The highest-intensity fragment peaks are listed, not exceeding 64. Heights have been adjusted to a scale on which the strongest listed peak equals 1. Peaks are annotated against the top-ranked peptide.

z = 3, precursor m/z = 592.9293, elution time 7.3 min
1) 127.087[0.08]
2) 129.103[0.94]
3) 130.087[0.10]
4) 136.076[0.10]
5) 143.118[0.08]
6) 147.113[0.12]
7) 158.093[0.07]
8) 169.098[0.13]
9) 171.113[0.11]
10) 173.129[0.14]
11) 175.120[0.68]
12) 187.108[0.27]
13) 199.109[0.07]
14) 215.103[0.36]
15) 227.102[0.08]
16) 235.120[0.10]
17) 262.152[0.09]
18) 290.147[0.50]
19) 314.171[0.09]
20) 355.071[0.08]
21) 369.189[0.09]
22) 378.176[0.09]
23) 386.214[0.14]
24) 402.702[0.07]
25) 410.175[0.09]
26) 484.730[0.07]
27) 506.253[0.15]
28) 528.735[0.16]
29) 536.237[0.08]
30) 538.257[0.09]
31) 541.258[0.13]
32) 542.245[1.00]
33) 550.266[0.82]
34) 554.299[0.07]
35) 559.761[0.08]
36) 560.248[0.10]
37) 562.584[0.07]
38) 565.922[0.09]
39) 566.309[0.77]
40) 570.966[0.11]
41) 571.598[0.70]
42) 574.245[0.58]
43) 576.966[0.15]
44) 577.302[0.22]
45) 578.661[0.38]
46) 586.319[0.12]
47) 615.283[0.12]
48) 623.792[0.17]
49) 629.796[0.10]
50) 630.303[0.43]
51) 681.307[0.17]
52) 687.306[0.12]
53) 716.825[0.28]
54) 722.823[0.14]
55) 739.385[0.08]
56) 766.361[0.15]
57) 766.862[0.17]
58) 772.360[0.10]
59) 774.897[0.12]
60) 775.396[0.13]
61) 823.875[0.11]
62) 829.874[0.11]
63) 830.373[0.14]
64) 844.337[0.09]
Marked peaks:
175.12 y1 +R
386.21 y3 +PN
630.30 y5 +PM[Oxidation]
615.28 y10 2+
410.18 b6 2+
574.25 b9 2+ +VND
158.09 y1-NH3
369.19 y3-NH3
566.31 y5-CH4SO
571.60 p-CH4SO 3+
Rank 1: M[Oxidation]REDRDVNDPM[Oxidation]PNR
Match probability: 90%
Bonds covered: 5 of 13; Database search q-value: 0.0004; Organism: Homo sapiens; Precursor neutral mass: 1775.766 Da

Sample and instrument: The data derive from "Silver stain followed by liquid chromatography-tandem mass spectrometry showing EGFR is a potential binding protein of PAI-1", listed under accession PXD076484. The sample analysed here came from Homo sapiens. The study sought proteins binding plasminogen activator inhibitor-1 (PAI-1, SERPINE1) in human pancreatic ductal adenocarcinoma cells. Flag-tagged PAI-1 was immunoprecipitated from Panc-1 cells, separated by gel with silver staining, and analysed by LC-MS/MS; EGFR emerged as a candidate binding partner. The sample: strain: Panc-1; material: pancreatic ductal adenocarcinoma cells; treatment: pull-down with bait Flag-PAI-1; extract: anti-Flag immunoprecipitate. Peptides were generated by digestion with trypsin. MS2 spectra: HCD, acquired on Q Exactive Plus.